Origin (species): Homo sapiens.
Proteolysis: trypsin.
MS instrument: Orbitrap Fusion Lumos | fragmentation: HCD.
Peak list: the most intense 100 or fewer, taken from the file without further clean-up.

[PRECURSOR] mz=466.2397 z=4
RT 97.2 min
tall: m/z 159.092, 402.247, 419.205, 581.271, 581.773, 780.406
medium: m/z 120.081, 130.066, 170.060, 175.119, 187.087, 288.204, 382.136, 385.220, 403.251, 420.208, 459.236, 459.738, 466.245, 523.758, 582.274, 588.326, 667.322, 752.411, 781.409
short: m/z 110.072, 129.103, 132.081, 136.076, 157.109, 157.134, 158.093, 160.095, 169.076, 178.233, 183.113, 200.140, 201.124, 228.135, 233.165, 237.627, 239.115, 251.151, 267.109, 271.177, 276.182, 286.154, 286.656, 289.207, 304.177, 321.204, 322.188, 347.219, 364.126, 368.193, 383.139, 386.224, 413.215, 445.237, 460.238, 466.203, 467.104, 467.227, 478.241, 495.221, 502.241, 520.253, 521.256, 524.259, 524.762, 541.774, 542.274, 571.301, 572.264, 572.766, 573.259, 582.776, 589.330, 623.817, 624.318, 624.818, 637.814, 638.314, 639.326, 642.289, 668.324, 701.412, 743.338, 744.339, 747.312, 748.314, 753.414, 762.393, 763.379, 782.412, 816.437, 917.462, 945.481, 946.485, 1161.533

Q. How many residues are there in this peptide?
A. 14 residues long.

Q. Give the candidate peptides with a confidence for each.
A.
1) RFN(+0.98)TFIHEDIWNIR (99%)

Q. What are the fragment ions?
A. immonium H at 110.072 | immonium F at 120.081 | y1-H2O at 157.109 | y1-NH3 at 158.093 | immonium W at 159.092 | immonium W 13C at 160.095 | y1 at 175.119 | internal-NI-CO at 200.140 | internal-NI at 228.135 | internal-HE-CO at 239.115 | internal-IH at 251.151 | internal-HE at 267.109 | y2-NH3 at 271.177 | a2 at 276.182 | y4-NH3(2+) at 286.154 | y4-NH3(2+) 13C at 286.656 | y2 at 288.204 | y2 13C at 289.207 | b2 at 304.177 | internal-HED-H2O at 364.126 | internal-HED at 382.136 | internal-HED 13C at 383.139 | y3-NH3 at 385.220 | y3-NH3 13C at 386.224 | y3 at 402.247 | y3 13C at 403.251 | b3 at 419.205 | b3 13C at 420.208 | b7(2+) at 459.236 | b7(2+) 13C at 459.738 | b7(2+) 13C2 at 460.238 | internal-IHED at 495.221 | b4-H2O at 502.241 | b4 at 520.253 | b4 13C at 521.256 | b8(2+) at 523.758 | b8(2+) 13C at 524.259 | b8(2+) 13C2 at 524.762 | y8(2+) at 541.774 | y8(2+) 13C at 542.274 | y4-NH3 at 571.301 | b9-H2O(2+) at 572.264 | b9-H2O(2+) 13C at 572.766 | b9(2+) at 581.271 | b9(2+) 13C at 581.773 | b9(2+) 13C2 at 582.274 | b9(2+) 13C3 at 582.776 | y4 at 588.326 | y4 13C at 589.330 | b10(2+) at 637.814 | b10(2+) 13C at 638.314 | a5 at 639.326 | b5 at 667.322 | b5 13C at 668.324 | y5 at 701.412 | a6 at 752.411 | a6 13C at 753.414 | b6-H2O at 762.393 | b6-NH3 at 763.379 | b6 at 780.406 | b6 13C at 781.409 | b6 13C2 at 782.412 | y6 at 816.437 | b7 at 917.462 | y7 at 945.481 | y7 13C at 946.485 | b9 at 1161.533

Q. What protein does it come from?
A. Ribonuclease 4 (RNASE4, P34096), residues 69 to 82.

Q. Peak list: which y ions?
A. y1, y2, y3, y4, y5, y6, y7 and y8.